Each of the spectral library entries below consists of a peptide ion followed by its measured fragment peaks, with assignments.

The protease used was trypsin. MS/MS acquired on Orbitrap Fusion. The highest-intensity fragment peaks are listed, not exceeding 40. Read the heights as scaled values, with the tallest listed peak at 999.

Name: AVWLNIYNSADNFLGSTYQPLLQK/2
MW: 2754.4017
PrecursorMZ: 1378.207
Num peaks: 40
159.091 243 Imm-W
173.451 119
173.470 48
257.160 63 y2-H2O
258.144 86 y2-NH3
275.170 98 y2
300.170 73 internal WL
324.229 63 internal PLL
357.191 268 b3
388.255 140 y3
389.263 50
414.213 135 internal WLN
440.228 50
452.285 97 internal QPLL
470.276 152 b4
567.291 74 b5-NH3
584.319 157 b5
598.392 999 y5
652.382 56
680.376 129 b6-NH3
697.401 225 b6
709.429 154 y6-NH3
726.445 48 y6
727.445 53
843.438 51 b7-NH3
860.458 76 b7
889.513 67 y7
890.517 85
990.560 82 y8
991.558 126
1061.560 47
1077.586 95 y9
1079.582 52
1134.612 275 y10
1135.609 300 y10+i
1247.685 142 y11
1395.770 58
1508.792 73 y13
1509.764 80
1695.832 49
Estimated probability: 99%

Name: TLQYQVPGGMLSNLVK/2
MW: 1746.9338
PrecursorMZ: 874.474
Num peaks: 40
147.112 28 y1
173.453 50
187.143 85 a2
200.139 25
215.138 64 b2
216.096 27
242.149 33 internal LQ
246.180 23 y2
264.134 29 internal QY-CO
275.101 26
292.128 92 internal QY
343.197 129 b3
391.196 34 internal YQV
402.176 27
403.161 84
420.187 61 internal QYQ
488.252 25 b4-H2O
506.259 50 b4
519.259 28 internal QYQV
523.288 26
560.335 40 y5
585.267 33
616.309 38 b5-H2O
617.295 24 b5-NH3
634.320 59 b5
698.352 31
715.376 52 b6-H2O
716.367 55 b6-NH3
733.388 75 b6
758.397 29 y14-H2O(2+)
770.386 44
869.449 72 b8-H2O
918.504 32 y9
957.505 36
998.536 41 y10-NH3
1015.559 999 y10
1114.626 145 y11
1225.662 31 y12-NH3
1242.689 57 y12
1405.747 85 y13
Estimated probability: 99%